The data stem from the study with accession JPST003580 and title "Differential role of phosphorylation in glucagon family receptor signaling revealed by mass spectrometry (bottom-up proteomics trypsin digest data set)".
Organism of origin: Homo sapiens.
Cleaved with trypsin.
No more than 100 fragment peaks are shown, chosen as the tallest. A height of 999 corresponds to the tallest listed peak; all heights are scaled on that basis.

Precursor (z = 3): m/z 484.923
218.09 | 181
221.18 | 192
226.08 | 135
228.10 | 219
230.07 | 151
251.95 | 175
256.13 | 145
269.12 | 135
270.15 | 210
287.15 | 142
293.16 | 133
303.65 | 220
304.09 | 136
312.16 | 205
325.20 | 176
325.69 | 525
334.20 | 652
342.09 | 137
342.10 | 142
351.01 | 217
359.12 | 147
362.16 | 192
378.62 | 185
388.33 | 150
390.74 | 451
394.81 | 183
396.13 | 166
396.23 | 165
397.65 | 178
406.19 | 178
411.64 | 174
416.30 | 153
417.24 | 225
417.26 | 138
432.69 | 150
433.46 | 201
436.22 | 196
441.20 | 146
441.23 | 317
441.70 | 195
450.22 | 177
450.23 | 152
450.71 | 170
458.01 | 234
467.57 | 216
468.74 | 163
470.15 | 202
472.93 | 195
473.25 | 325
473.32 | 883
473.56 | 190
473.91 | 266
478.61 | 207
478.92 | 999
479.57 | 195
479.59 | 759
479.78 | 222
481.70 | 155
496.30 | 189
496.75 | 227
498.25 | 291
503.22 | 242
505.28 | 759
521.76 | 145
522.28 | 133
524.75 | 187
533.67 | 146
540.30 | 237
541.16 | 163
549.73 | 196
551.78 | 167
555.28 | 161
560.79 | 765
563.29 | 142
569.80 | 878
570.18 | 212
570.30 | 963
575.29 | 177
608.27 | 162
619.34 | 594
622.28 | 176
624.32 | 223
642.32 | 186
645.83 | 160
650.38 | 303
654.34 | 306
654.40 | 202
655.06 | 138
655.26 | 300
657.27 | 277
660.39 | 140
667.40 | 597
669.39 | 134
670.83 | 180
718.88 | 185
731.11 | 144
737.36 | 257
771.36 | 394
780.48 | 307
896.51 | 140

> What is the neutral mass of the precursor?
In daltons, 1451.747, from (m/z − 1.00728) × 3.

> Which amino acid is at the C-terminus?
Lysine [K].

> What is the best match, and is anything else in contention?
QSVENDIH(+57.02)GLRK
Match confidence: strong

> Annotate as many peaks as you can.
416.30 -> y3, 473.32 -> y4, 667.40 -> y5, 334.20 -> y5²⁺, 780.48 -> y6, 390.74 -> y6²⁺, 505.28 -> y8²⁺, 569.80 -> y9²⁺, 619.34 -> y10²⁺, 650.38 -> y5-NH3, 325.69 -> y5-NH3²⁺, 560.79 -> y9-H2O²⁺, 654.34 -> y11-NH3²⁺, 655.26 -> b6-H2O, 478.92 -> parent-H2O³⁺, 359.12 -> internal END, 570.30 -> y9²⁺ M+1

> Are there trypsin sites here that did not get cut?
Missed sites: 1, after R11.

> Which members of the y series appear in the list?
y3, y4, y5, y6, y8, y9 and y10.

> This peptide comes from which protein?
Keratin, type I cytoskeletal 18 (KRT18, P05783), residues 176 to 187.

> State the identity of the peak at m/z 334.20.
The m/z 334.20 peak is y5²⁺, meaning the last 5 residues (HGLRK), charge 2+.